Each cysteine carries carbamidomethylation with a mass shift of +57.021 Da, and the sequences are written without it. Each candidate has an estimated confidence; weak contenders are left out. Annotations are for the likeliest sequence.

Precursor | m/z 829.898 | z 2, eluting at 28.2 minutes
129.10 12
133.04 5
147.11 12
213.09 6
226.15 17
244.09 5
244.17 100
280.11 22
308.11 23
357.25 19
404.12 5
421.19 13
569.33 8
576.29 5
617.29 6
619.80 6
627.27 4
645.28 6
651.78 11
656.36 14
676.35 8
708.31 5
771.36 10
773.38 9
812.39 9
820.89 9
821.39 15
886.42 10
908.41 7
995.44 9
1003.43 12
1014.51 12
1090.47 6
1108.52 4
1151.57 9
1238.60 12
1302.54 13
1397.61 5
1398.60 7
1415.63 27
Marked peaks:
147.11 → y1 +K
244.17 → y2 +P
357.25 → y3 +L
569.33 → y5 +PD
656.36 → y6 +S
886.42 → y8 +DD
1014.51 → y9 +K
1151.57 → y10 +H
576.29 → y10 2+
1238.60 → y11 +S
619.80 → y11 2+
676.35 → y12 2+ +L
308.11 → b2 +CF
421.19 → b3 +L
645.28 → b5 +SH
773.38 → b6 +K
1003.43 → b8 +DD
1090.47 → b9 +S
1302.54 → b11 +PD
651.78 → b11 2+
1415.63 → b12 +L
708.31 → b12 2+
129.10 → y1-H2O
226.15 → y2-H2O
627.27 → b5-H2O
1397.61 → b12-H2O
1398.60 → b12-NH3
133.04 → a1
280.11 → a2
617.29 → a5
820.89 → precursor-H2O 2+
821.39 → precursor-NH3 2+
213.09 → int PD
Call: CFLSHKDDSPDLPK
Estimated probability: 99%
Other candidates: none
Modified residues: only the fixed ones
Theoretical neutral mass: 1657.7770 Da
Matched intensity: 90%
Backbone bonds with an ion: 10 of 13
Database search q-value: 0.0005
Measured neutral mass: 1657.781 Da
Termini: one end was not made by the enzyme
Stretches of unproven order: C1-F2, P10-D11

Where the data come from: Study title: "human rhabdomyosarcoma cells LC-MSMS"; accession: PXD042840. The sample was prepared from Homo sapiens. The sample: run type: blank. Cleaved with trypsin. The instrument in this experiment was Q Exactive HF; ions were fragmented by HCD.